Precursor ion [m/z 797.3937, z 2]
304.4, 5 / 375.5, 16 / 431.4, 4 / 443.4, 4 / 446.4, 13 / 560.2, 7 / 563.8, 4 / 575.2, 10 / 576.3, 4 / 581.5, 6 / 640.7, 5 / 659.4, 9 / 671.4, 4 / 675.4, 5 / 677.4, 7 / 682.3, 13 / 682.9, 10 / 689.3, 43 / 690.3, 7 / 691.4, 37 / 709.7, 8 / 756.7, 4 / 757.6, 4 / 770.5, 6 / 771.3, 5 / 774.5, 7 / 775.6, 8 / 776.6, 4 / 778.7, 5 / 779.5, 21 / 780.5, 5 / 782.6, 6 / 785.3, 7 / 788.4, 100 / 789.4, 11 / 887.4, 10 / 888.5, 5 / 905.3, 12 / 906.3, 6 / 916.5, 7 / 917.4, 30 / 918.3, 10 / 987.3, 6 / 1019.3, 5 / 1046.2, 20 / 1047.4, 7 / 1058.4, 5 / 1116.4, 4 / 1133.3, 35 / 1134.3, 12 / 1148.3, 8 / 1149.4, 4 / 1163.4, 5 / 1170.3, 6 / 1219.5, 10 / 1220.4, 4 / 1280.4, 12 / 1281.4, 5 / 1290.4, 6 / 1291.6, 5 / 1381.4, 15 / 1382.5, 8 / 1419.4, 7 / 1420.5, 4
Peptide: GTIYTAAQEVEAAGGR
Reliability: 95%
Formula: C67H108N20O25; Calculated mass: 1592.7794 Da; Precursor mass error: -4.1 ppm; Share of listed intensity explained: 12%; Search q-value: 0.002; Protein match: Hydroxysteroid dehydrogenase-like protein 2 (BEMITA_LOCUS8450, A0A9P0AFU0); Position in protein: 51-66; Cleavage: one end was not made by the enzyme; Order not fixed by the main ion series: G1-T5, Q8-E9, A12-R16
Annotation:
ion	m/z
b9-H2O	917.4
b9-H2O+i	918.3
y7	659.4
y9	916.5
y6	560.2
y8-H2O	770.5
b11	1163.4
y11	1058.4
y5	431.4

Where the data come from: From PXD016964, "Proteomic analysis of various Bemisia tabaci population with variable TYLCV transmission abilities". The sample originates from Bemisia tabaci. Sample details: material: whole adult insects; medium: cotton seedlings. Peptides were produced with trypsin as the protease. Tandem mass spectra were obtained on LTQ Orbitrap Velos. Fragments were measured at unit resolution, so match them within 0.5 m/z.